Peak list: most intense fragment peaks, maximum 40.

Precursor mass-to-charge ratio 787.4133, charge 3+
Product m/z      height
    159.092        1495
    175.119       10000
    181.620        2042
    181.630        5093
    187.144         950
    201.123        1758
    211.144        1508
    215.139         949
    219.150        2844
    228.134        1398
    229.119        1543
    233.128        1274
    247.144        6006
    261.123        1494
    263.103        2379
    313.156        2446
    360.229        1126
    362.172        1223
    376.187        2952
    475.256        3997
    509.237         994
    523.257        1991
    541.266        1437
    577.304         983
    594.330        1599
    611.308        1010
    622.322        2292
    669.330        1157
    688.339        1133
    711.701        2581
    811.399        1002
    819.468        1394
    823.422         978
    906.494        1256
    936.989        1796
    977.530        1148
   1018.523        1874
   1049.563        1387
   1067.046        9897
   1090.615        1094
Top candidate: GAVPYVQAFDSLLASPVAEYLK, carrying a sodium ion in place of a proton (+21.982 Da) at an undetermined site [0.40]
Observed mass: 2359.218 Da
Matched peaks: 228.134 [b3+]; 711.701 [y19+++]; 819.468 [y7+]; 823.422 [y15++]; 906.494 [y8+]; 936.989 [y17++]; 977.530 [y9+]; 1018.523 [y18++]; 1067.046 [y19++]; 1090.615 [y10+]

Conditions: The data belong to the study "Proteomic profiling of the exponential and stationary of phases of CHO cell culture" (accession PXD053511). Sample organism: Cricetulus griseus. The sample was digested using trypsin. Acquisition details: instrument Orbitrap Eclipse, fragmentation HCD.